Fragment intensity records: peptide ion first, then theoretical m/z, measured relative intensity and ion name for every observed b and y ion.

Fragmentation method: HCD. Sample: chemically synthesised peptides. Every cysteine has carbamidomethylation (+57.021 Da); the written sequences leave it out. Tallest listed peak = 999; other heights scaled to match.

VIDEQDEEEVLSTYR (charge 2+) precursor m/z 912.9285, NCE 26
#1 m/z 175.119 intensité 99 <y1+>
#2 m/z 213.160 intensité 353 <b2+>
#3 m/z 328.187 intensité 296 <b3+>
#4 m/z 338.182 intensité 174 <y2+>
#5 m/z 439.230 intensité 324 <y3+>
#6 m/z 457.229 intensité 209 <b4+>
#7 m/z 526.262 intensité 999 <y4+>
#8 m/z 585.288 intensité 174 <b5+>
#9 m/z 639.346 intensité 795 <y5+>
#10 m/z 684.818 intensité 69 <y11++>
#11 m/z 700.315 intensité 134 <b6+>
#12 m/z 738.414 intensité 380 <y6+>
#13 m/z 749.339 intensité 34 <y12++>
#14 m/z 806.852 intensité 81 <y13++>
#15 m/z 829.357 intensité 99 <b7+>
#16 m/z 863.394 intensité 72 <y14++>
#17 m/z 867.457 intensité 366 <y7+>
#18 m/z 958.400 intensité 94 <b8+>
#19 m/z 996.500 intensité 374 <y8+>
#20 m/z 1087.443 intensité 223 <b9+>
#21 m/z 1125.542 intensité 290 <y9+>
#22 m/z 1186.511 intensité 187 <b10+>
#23 m/z 1240.569 intensité 621 <y10+>
#24 m/z 1299.595 intensité 100 <b11+>
#25 m/z 1368.628 intensité 267 <y11+>
#26 m/z 1386.627 intensité 17 <b12+>
#27 m/z 1497.670 intensité 101 <y12+>
#28 m/z 1612.697 intensité 300 <y13+>

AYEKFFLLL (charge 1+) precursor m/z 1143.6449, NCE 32
#1 m/z 235.108 intensité 400 <b2+>
#2 m/z 245.186 intensité 41 <y2+>
#3 m/z 364.150 intensité 357 <b3+>
#4 m/z 492.245 intensité 322 <b4+>
#5 m/z 639.314 intensité 999 <b5+>
#6 m/z 780.502 intensité 55 <y6+>
#7 m/z 786.382 intensité 685 <b6+>
#8 m/z 899.466 intensité 723 <b7+>
#9 m/z 1012.550 intensité 346 <b8+>

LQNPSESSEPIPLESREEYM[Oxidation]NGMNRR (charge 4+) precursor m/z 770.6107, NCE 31
#1 m/z 175.119 intensité 381 <y1+>
#2 m/z 242.150 intensité 999 <b2+>
#3 m/z 317.166 intensité 192 <y5++>
#4 m/z 356.193 intensité 414 <b3+>
#5 m/z 529.237 intensité 52 <y8++>
#6 m/z 703.339 intensité 511 <y17+++>
#7 m/z 736.330 intensité 47 <y11++>
#8 m/z 746.353 intensité 74 <y18+++>
#9 m/z 747.368 intensité 59 <y6+>
#10 m/z 775.363 intensité 153 <y19+++>
#11 m/z 804.374 intensité 307 <y20+++>
#12 m/z 847.388 intensité 142 <y21+++>
#13 m/z 876.399 intensité 243 <y22+++>
#14 m/z 908.750 intensité 836 <y23+++>
#15 m/z 946.764 intensité 390 <y24+++>
#16 m/z 949.436 intensité 115 <y15++>
#17 m/z 972.427 intensité 74 <b9+>
#18 m/z 1054.504 intensité 140 <y17++>

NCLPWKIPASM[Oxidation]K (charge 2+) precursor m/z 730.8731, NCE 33
#1 m/z 147.113 intensité 70 <y1+>
#2 m/z 275.081 intensité 999 <b2+>
#3 m/z 294.148 intensité 57 <y2+>
#4 m/z 381.180 intensité 64 <y3+>
#5 m/z 388.165 intensité 448 <b3+>
#6 m/z 452.217 intensité 14 <y4+>
#7 m/z 488.768 intensité 13 <y8++>
#8 m/z 537.294 intensité 157 <y9++>
#9 m/z 549.270 intensité 605 <y5+>
#10 m/z 593.836 intensité 69 <y10++>
#11 m/z 662.354 intensité 118 <y6+>
#12 m/z 671.297 intensité 18 <b5+>
#13 m/z 673.852 intensité 26 <y11++>
#14 m/z 790.449 intensité 88 <y7+>
#15 m/z 799.392 intensité 17 <b6+>
#16 m/z 912.476 intensité 152 <b7+>
#17 m/z 976.528 intensité 69 <y8+>
#18 m/z 1073.581 intensité 569 <y9+>
#19 m/z 1080.566 intensité 33 <b9+>
#20 m/z 1186.665 intensité 49 <y10+>

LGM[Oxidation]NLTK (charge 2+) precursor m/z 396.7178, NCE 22
#1 m/z 147.113 intensité 114 <y1+>
#2 m/z 171.113 intensité 134 <b2+>
#3 m/z 248.160 intensité 112 <y2+>
#4 m/z 311.665 intensité 40 <y5++>
#5 m/z 318.148 intensité 28 <b3+>
#6 m/z 340.176 intensité 24 <y6++>
#7 m/z 361.245 intensité 25 <y3+>
#8 m/z 432.191 intensité 21 <b4+>
#9 m/z 475.287 intensité 92 <y4+>
#10 m/z 545.275 intensité 34 <b5+>
#11 m/z 622.323 intensité 247 <y5+>
#12 m/z 646.323 intensité 28 <b6+>
#13 m/z 679.344 intensité 999 <y6+>

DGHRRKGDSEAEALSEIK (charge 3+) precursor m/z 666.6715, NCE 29
#1 m/z 147.113 intensité 430 <y1+>
#2 m/z 260.197 intensité 317 <y2+>
#3 m/z 404.220 intensité 55 <b7++>
#4 m/z 461.734 intensité 303 <b8++>
#5 m/z 569.771 intensité 28 <b10++>
#6 m/z 622.317 intensité 32 <b5+>
#7 m/z 669.811 intensité 70 <b12++>
#8 m/z 705.329 intensité 180 <b13++>
#9 m/z 761.871 intensité 143 <b14++>
#10 m/z 805.388 intensité 130 <b15++>
#11 m/z 869.909 intensité 999 <b16++>
#12 m/z 926.451 intensité 167 <b17++>
#13 m/z 1076.547 intensité 71 <y10+>

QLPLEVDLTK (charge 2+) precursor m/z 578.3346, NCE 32
#1 m/z 147.113 intensité 75 <y1+>
#2 m/z 242.150 intensité 156 <b2+>
#3 m/z 248.160 intensité 51 <y2+>
#4 m/z 361.245 intensité 75 <y3+>
#5 m/z 457.763 intensité 586 <y8++>
#6 m/z 476.271 intensité 110 <y4+>
#7 m/z 575.340 intensité 126 <y5+>
#8 m/z 704.383 intensité 240 <y6+>
#9 m/z 817.467 intensité 160 <y7+>
#10 m/z 914.519 intensité 999 <y8+>

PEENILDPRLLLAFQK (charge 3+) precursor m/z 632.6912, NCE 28
#1 m/z 147.113 intensité 26 <y1+>
#2 m/z 227.103 intensité 34 <b2+>
#3 m/z 356.145 intensité 22 <b3+>
#4 m/z 470.188 intensité 12 <b4+>
#5 m/z 543.345 intensité 999 <y9++>
#6 m/z 583.272 intensité 22 <b5+>
#7 m/z 657.401 intensité 12 <y11++>
#8 m/z 696.356 intensité 13 <b6+>
#9 m/z 737.917 intensité 13 <b13++>
#10 m/z 770.964 intensité 21 <y13++>
#11 m/z 811.383 intensité 268 <b7+>
#12 m/z 835.485 intensité 51 <y14++>
#13 m/z 900.007 intensité 22 <y15++>

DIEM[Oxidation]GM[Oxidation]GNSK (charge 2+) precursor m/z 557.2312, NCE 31
#1 m/z 147.113 intensité 155 <y1+>
#2 m/z 229.118 intensité 778 <b2+>
#3 m/z 234.145 intensité 197 <y2+>
#4 m/z 348.188 intensité 36 <y3+>
#5 m/z 358.161 intensité 269 <b3+>
#6 m/z 378.654 intensité 45 <y7++>
#7 m/z 405.209 intensité 432 <y4+>
#8 m/z 443.176 intensité 151 <y8++>
#9 m/z 552.245 intensité 90 <y5+>
#10 m/z 609.266 intensité 999 <y6+>
#11 m/z 756.302 intensité 489 <y7+>
#12 m/z 885.344 intensité 790 <y8+>

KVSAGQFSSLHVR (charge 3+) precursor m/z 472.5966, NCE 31
#1 m/z 175.119 intensité 441 <y1+>
#2 m/z 206.127 intensité 207 <y3++>
#3 m/z 228.171 intensité 120 <b2+>
#4 m/z 262.669 intensité 68 <y4++>
#5 m/z 274.187 intensité 274 <y2+>
#6 m/z 286.164 intensité 60 <b6++>
#7 m/z 306.185 intensité 93 <y5++>
#8 m/z 315.203 intensité 30 <b3+>
#9 m/z 349.701 intensité 202 <y6++>
#10 m/z 359.698 intensité 27 <b7++>
#11 m/z 386.240 intensité 75 <b4+>
#12 m/z 411.246 intensité 680 <y3+>
#13 m/z 423.235 intensité 182 <y7++>
#14 m/z 443.261 intensité 158 <b5+>
#15 m/z 487.264 intensité 60 <y8++>
#16 m/z 515.775 intensité 243 <y9++>
#17 m/z 524.330 intensité 350 <y4+>
#18 m/z 551.294 intensité 180 <y10++>
#19 m/z 571.320 intensité 587 <b6+>
#20 m/z 594.810 intensité 435 <y11++>
#21 m/z 611.362 intensité 823 <y5+>
#22 m/z 644.344 intensité 193 <y12++>
#23 m/z 698.394 intensité 999 <y6+>
#24 m/z 718.388 intensité 155 <b7+>
#25 m/z 845.463 intensité 609 <y7+>
#26 m/z 892.452 intensité 56 <b9+>
#27 m/z 973.521 intensité 56 <y8+>
#28 m/z 1030.543 intensité 102 <y9+>
#29 m/z 1101.580 intensité 37 <y10+>

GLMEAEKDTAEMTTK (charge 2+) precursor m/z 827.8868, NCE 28
#1 m/z 147.113 intensité 324 <y1+>
#2 m/z 171.113 intensité 169 <b2+>
#3 m/z 248.160 intensité 345 <y2+>
#4 m/z 302.153 intensité 203 <b3+>
#5 m/z 349.208 intensité 268 <y3+>
#6 m/z 431.196 intensité 207 <b4+>
#7 m/z 480.249 intensité 403 <y4+>
#8 m/z 502.233 intensité 222 <b5+>
#9 m/z 588.266 intensité 91 <b11++>
#10 m/z 609.291 intensité 138 <y5+>
#11 m/z 612.792 intensité 207 <y11++>
#12 m/z 631.276 intensité 207 <b6+>
#13 m/z 677.314 intensité 329 <y12++>
#14 m/z 680.328 intensité 99 <y6+>
#15 m/z 742.834 intensité 999 <y13++>
#16 m/z 754.834 intensité 68 <b14++>
#17 m/z 781.376 intensité 279 <y7+>
#18 m/z 799.376 intensité 89 <y14++>
#19 m/z 874.398 intensité 214 <b8+>
#20 m/z 896.403 intensité 592 <y8+>
#21 m/z 1024.498 intensité 490 <y9+>
#22 m/z 1046.482 intensité 128 <b10+>
#23 m/z 1153.541 intensité 439 <y10+>
#24 m/z 1175.525 intensité 344 <b11+>
#25 m/z 1224.578 intensité 486 <y11+>
#26 m/z 1306.565 intensité 175 <b12+>
#27 m/z 1353.620 intensité 355 <y12+>
#28 m/z 1484.661 intensité 167 <y13+>
#29 m/z 1508.661 intensité 143 <b14+>

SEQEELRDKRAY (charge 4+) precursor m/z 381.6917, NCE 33
#1 m/z 182.081 intensité 362 <y1+>
#2 m/z 217.082 intensité 225 <b2+>
#3 m/z 253.118 intensité 77 <y2+>
#4 m/z 269.161 intensité 51 <y4++>
#5 m/z 307.847 intensité 39 <y7+++>
#6 m/z 404.725 intensité 388 <y6++>
#7 m/z 409.219 intensité 243 <y3+>
#8 m/z 461.267 intensité 999 <y7++>
#9 m/z 525.788 intensité 882 <y8++>
#10 m/z 537.314 intensité 796 <y4+>
#11 m/z 590.309 intensité 797 <y9++>
#12 m/z 652.341 intensité 212 <y5+>
#13 m/z 654.339 intensité 147 <y10++>

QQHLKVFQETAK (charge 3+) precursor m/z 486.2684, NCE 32
#1 m/z 147.113 intensité 617 <y1+>
#2 m/z 218.150 intensité 243 <y2+>
#3 m/z 257.124 intensité 77 <b2+>
#4 m/z 288.653 intensité 19 <y5++>
#5 m/z 319.198 intensité 318 <y3+>
#6 m/z 362.187 intensité 119 <y6++>
#7 m/z 394.183 intensité 116 <b3+>
#8 m/z 411.721 intensité 33 <y7++>
#9 m/z 441.253 intensité 54 <b7++>
#10 m/z 448.240 intensité 366 <y4+>
#11 m/z 475.769 intensité 244 <y8++>
#12 m/z 507.267 intensité 110 <b4+>
#13 m/z 532.311 intensité 178 <y9++>
#14 m/z 576.299 intensité 463 <y5+>
#15 m/z 600.840 intensité 451 <y10++>
#16 m/z 635.362 intensité 27 <b5+>
#17 m/z 655.846 intensité 84 <b11++>
#18 m/z 664.870 intensité 18 <y11++>
#19 m/z 723.367 intensité 999 <y6+>
#20 m/z 822.436 intensité 545 <y7+>
#21 m/z 881.499 intensité 12 <b7+>
#22 m/z 950.531 intensité 221 <y8+>
#23 m/z 1063.615 intensité 61 <y9+>

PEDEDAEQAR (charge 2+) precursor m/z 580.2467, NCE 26
#1 m/z 227.103 intensité 940 <b2+>
#2 m/z 342.130 intensité 380 <b3+>
#3 m/z 471.172 intensité 245 <b4+>
#4 m/z 574.294 intensité 493 <y5+>
#5 m/z 818.364 intensité 321 <y7+>
#6 m/z 933.391 intensité 999 <y8+>
#7 m/z 1062.433 intensité 453 <y9+>